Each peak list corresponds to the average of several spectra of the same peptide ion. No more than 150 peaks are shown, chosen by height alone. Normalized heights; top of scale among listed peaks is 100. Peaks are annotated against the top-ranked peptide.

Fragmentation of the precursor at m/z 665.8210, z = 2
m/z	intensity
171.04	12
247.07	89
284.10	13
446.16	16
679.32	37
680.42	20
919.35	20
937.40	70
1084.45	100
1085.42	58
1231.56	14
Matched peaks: 247.07 is b2 | 679.32 is y6 | 680.42 is y6 M+1 | 919.35 is y8-H2O | 937.40 is y8 | 1084.45 is y9 | 1085.42 is y9 M+1 | 1231.56 is y10
Rank 1: VFFEETC(cam)LASK (90%)
Chemical formula: C60H91N13O19S; Calculated monoisotopic mass: 1329.6275 Da; Cleavages seen: 4 of 10

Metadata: Sample origin: Zea mays. MS2 fragmentation method: HCD. Fragments were measured at unit resolution, so match them within 0.5 m/z.